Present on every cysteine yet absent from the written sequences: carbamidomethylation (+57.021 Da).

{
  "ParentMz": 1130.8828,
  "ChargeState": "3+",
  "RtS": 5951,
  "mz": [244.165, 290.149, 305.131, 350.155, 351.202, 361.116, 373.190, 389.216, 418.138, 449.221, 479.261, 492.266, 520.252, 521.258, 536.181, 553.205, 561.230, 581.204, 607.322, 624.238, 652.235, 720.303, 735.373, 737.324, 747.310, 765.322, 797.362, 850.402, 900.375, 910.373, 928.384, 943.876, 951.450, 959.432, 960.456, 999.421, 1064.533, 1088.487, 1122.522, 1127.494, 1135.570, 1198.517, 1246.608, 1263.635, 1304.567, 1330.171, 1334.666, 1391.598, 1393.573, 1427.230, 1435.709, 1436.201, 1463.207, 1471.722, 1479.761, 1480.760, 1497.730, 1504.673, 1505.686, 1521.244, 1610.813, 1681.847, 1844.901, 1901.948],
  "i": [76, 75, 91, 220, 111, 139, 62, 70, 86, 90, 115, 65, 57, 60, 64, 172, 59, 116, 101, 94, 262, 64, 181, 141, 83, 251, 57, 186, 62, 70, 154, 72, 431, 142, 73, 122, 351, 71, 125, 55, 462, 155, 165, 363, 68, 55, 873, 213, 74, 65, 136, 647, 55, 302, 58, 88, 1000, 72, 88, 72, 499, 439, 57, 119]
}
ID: FAMVAPDVQ(deam)IEDGKGTILISSEEGETEANNPK [moderate, 75%]; FAMVAPDVQIEDGKGTILISSEEGETEANNPK selected as M+1 [very weak, 10%]
Deamidation and a 13C precursor both add about 1 Da.
Measured neutral mass: 3389.627 Da
Fragment matches, taking the likeliest candidate:
1436.201,y27(2+)
1471.722,y28(2+)
350.155,b3
1391.598,y13
959.432,y9
449.221,b4
1505.686,y14 iso1
244.165,y2
960.456,b9
1504.673,y14
1521.244,y29(2+)
1088.487,y10
1304.567,y12
492.266,a5
373.190,AMVA internal
520.252,b5
1330.171,y25(2+)
1463.207,y28-NH3(2+)

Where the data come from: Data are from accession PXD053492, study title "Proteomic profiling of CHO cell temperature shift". Taxon: Cricetulus griseus. The study asks how lowering culture temperature changes the proteome of a monoclonal antibody-producing CHO-K1 cell line. Shake-flask cultures were grown at 37 °C, and after 48 h some flasks were shifted to 31 °C while the others stayed at 37 °C. Cells were sampled for label-free LC-MS/MS proteomics. Cells were lysed in RIPA buffer with sonication, then digested with trypsin by semi-automated SP3. Peptides were separated by nano C18 reversed-phase LC with a 150 min gradient and analysed by Orbitrap DDA (top 20 HCD) in positive mode. The sample was digested using trypsin. MS2 spectra: HCD, acquired on Orbitrap Eclipse.